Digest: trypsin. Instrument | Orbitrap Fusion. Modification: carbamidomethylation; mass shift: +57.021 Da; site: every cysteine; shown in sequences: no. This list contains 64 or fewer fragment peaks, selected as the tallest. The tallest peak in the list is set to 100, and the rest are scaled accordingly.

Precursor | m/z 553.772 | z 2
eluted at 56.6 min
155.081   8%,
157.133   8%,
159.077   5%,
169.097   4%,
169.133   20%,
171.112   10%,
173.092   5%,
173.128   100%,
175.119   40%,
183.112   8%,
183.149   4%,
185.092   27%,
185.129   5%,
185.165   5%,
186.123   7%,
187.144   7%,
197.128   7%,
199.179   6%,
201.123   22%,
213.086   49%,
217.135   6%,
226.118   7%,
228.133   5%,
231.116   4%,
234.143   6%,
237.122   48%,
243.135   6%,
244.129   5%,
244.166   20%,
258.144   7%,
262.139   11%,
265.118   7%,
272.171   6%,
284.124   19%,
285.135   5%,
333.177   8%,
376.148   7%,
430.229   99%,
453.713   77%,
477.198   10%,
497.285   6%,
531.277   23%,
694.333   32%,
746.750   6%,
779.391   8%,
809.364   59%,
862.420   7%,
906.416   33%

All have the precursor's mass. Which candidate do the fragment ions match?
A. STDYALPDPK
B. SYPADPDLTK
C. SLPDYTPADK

SLPDYTPADK, listed as C.

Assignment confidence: 99%
Peak annotations: 169.097 internal-PA | 173.128 a2 | 183.112 b2-H2O | 185.092 internal-PD-CO | 201.123 b2 | 213.086 internal-PD | 237.122 internal-YT-CO | 244.129 y2-H2O | 262.139 y2 | 265.118 internal-YT | 284.124 internal-PAD | 333.177 y3 | 376.148 internal-PDY | 430.229 y4 | 453.713 y8^2 | 477.198 internal-PDYT | 531.277 y5 | 694.333 y6 | 809.364 y7 | 906.416 y8